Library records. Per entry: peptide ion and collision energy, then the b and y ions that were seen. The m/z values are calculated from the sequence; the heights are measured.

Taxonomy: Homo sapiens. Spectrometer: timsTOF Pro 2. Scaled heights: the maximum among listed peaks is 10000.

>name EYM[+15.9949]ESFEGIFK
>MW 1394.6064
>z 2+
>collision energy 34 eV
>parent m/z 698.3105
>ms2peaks
294.181 = 4653 <y(2)> | 464.287 = 4194 <y(4)> | 569.191 = 4424 <b(4)> | 593.329 = 5762 <y(5)> | 740.398 = 9678 <y(6)> | 827.430 = 10000 <y(7)>
956.472 = 7051 <y(8)>

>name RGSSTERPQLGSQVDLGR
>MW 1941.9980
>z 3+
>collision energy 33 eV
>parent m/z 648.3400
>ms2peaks
345.224 = 7812 <y(3)> | 388.194 = 7949 <b(4)> | 618.284 = 8081 <b(6)> | 692.850 = 9272 <b(13)^2> | 799.898 = 8740 <b(15)^2> | 831.432 = 1390 <y(8)>
893.956 = 10000 <y(17)^2> | 1072.575 = 7681 <y(10)> | 1169.627 = 9072 <y(11)>

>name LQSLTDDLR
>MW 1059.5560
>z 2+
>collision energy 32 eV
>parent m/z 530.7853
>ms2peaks
242.150 = 2439 <b(2)> | 288.203 = 4912 <y(2)> | 329.182 = 1938 <b(3)> | 403.230 = 2908 <y(3)> | 518.257 = 1487 <y(4)> | 619.305 = 5801 <y(5)>
732.389 = 3425 <y(6)> | 819.421 = 10000 <y(7)> | 947.479 = 2827 <y(8)>